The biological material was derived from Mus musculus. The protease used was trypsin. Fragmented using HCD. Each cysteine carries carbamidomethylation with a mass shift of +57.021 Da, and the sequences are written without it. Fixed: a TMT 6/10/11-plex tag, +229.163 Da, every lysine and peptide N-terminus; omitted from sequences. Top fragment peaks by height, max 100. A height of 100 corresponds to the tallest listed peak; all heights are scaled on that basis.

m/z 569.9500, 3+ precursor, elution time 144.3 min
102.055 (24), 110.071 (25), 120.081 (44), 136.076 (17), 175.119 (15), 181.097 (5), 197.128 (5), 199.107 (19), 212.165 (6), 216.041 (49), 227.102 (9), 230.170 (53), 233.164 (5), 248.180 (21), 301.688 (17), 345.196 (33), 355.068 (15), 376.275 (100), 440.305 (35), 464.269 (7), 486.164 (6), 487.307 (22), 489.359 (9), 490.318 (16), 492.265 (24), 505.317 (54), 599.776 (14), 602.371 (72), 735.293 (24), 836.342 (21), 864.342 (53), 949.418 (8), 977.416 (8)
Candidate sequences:
1) DFY[Phospho]ELEPEK, 99%
Elemental formula: C70[13C]8H117N12[15N]2O26P; Monoisotopic mass: 1706.8210 Da; Precursor error: +4.2 ppm; Bond coverage: 8 of 8; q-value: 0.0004; Species: Mus musculus; Residues whose order the peaks leave open: none
Interpreted peaks: 102.055 is Imm-E, 120.081 is Imm-F, 136.076 is Imm-Y, 199.107 is internal EP-CO, 216.041 is Imm-Y(ph), 227.102 is internal EP, 230.170 is intact tag, 301.688 is y3^2+, 345.196 is b1, 376.275 is y1, 464.269 is a2, 486.164 is internal Y[Phospho]EL, 487.307 is y2-H2O, 492.265 is b2, 505.317 is y2, 599.776 is y7-H2O^2+, 602.371 is y3, 735.293 is b3, 836.342 is a4, 864.342 is b4, 949.418 is a5, 977.416 is b5